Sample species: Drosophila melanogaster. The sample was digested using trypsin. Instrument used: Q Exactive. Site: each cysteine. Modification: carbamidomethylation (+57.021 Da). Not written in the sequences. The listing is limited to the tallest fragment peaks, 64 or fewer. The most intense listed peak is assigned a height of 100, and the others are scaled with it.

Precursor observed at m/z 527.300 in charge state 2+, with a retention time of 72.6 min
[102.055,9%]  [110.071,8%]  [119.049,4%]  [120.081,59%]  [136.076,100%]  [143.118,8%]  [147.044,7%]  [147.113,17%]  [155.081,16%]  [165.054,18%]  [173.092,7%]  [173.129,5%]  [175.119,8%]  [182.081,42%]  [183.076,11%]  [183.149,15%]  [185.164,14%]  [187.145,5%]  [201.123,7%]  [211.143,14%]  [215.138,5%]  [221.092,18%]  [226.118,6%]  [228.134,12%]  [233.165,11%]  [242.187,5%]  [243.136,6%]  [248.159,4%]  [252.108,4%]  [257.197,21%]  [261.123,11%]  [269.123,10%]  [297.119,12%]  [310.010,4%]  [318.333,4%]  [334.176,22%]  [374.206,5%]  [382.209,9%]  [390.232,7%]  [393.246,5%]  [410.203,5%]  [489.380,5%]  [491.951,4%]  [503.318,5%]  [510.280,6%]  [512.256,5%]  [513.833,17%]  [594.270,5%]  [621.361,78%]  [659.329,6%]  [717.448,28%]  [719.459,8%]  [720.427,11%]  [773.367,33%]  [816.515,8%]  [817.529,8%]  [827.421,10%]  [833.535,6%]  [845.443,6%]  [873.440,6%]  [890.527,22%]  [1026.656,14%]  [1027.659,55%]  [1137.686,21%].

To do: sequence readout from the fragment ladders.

The uncharged mass of the precursor at m/z 527.300 (2+) is 1052.585 Da.

Series: y; read from: C-terminus; start: water plus a proton (19.018):
y1 147.113: +128.095 = K
y2 248.159: +101.046 = T
y 621.361: +373.202 = an unresolved gap
y 720.427: +99.066 = V
y 890.527: +170.100 = a gap consistent with A + V, or G + L/I
Step from the final y ion to the whole peptide (MH+): 163.07 = Y

Series: b; read from: N-terminus; start: a proton (1.007):
b2 221.092: +220.085 = a gap consistent with G + Y
b3 334.176: +113.084 = L/I

Given the precursor mass, the b ion at 221.092 and the y ion at 890.527 break bonds that are 57.02 apart: G

That gives YGLV<gap 373.202>TK; these steps do not settle the rest. Each L may be isoleucine.

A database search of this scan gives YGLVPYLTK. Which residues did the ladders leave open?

373.202 = PYL (calculated 373.200)
Peptide mass: 1052.591 Da (calculated).

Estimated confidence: high
Peak labels: 136.076 imm(Y), 147.113 y1, 221.092 b2, 248.159 y2, 334.176 b3, 374.206 int. PYL, 621.361 y5, 720.427 y6, 890.527 y8